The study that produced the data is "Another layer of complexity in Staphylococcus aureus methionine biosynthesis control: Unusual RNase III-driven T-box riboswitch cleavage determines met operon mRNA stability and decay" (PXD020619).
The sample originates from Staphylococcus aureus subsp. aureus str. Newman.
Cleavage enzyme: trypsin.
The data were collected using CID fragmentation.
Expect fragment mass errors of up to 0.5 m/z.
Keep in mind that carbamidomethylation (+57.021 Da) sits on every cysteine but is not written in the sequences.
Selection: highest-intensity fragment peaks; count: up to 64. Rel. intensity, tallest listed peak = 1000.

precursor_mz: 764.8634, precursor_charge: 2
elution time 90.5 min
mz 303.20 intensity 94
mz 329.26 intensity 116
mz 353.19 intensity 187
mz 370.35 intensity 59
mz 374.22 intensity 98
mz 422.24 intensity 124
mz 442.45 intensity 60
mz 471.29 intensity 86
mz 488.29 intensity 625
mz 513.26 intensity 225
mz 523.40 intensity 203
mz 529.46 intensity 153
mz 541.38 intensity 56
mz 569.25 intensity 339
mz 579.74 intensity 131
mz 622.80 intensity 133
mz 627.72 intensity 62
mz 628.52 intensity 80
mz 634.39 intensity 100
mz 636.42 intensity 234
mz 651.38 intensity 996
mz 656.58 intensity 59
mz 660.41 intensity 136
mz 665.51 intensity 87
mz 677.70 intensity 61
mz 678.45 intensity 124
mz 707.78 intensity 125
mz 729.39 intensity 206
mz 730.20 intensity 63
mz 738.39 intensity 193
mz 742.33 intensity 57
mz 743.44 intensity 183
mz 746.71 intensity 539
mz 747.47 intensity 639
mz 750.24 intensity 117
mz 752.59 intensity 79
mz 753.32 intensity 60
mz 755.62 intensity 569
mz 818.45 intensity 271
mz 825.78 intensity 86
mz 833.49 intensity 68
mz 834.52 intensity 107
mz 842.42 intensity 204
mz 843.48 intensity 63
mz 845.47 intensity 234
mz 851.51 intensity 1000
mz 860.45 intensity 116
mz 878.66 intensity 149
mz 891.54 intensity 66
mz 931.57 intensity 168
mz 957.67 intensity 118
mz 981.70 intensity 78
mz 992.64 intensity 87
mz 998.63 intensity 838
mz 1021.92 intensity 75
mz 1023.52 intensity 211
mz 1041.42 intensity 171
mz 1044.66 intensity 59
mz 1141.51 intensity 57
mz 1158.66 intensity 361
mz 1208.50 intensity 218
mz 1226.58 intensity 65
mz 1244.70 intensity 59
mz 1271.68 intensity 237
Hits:
1. EQLCFSLYNAQR - high
Chemical formula: C66H101N19O21S | Theoretical neutral mass: 1527.7140 Da | Mass error: -1.2 ppm | Matched intensity: 60% | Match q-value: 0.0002 | Protein: HTH-type transcriptional regulator MgrA (mgrA, P0C1S0) | Residues: 9-20 | Measured neutral mass: 1527.712 Da | Order taken from the database: E1-Q2, S6-L7, Q11-R12
Peak assignments: 851.51 = y7, 651.38 = y5, 998.63 = y8, 747.47 = y6-NH3 or b6-H2O, 488.29 = y4, 755.62 = prec-H2O^2, 1158.66 = y9, 1271.68 = y10, 636.42 = y10^2, 513.26 = b4-H2O, 1208.50 = b10-H2O, 1023.52 = b8-H2O, 353.19 = b3-H2O, 1041.42 = b8, 660.41 = b5-H2O, 579.74 = y9^2, 678.45 = b5, 860.45 = b7-H2O, 634.39 = y5-NH3, 374.22 = y3, 303.20 = y2, 471.29 = y4-NH3, 833.49 = y7-H2O, 1226.58 = b10, 1141.51 = y9-NH3